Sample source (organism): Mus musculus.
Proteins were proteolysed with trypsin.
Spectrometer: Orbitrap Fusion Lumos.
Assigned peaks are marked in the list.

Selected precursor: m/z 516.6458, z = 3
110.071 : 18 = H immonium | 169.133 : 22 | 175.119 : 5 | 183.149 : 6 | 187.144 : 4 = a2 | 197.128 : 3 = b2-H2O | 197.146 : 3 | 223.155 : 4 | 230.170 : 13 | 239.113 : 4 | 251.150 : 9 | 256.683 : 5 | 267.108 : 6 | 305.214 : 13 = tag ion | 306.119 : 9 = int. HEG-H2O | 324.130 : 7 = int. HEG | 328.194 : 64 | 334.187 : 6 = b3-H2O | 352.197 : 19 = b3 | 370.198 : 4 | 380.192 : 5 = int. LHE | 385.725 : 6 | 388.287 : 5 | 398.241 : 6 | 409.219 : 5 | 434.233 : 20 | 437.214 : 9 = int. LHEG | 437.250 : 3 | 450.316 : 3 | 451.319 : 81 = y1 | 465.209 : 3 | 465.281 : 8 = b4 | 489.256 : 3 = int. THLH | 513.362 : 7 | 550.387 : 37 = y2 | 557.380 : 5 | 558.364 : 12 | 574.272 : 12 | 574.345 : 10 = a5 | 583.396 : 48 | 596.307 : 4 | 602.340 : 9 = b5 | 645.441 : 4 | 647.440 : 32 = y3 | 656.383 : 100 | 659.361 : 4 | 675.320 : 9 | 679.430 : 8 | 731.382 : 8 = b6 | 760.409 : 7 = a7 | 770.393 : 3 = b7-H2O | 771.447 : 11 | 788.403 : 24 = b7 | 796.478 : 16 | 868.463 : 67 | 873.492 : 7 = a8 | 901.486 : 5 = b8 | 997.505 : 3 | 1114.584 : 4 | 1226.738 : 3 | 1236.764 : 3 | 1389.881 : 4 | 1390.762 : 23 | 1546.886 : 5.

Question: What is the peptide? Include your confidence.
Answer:
1) LTHLHEGLPVK(+304.21): 99%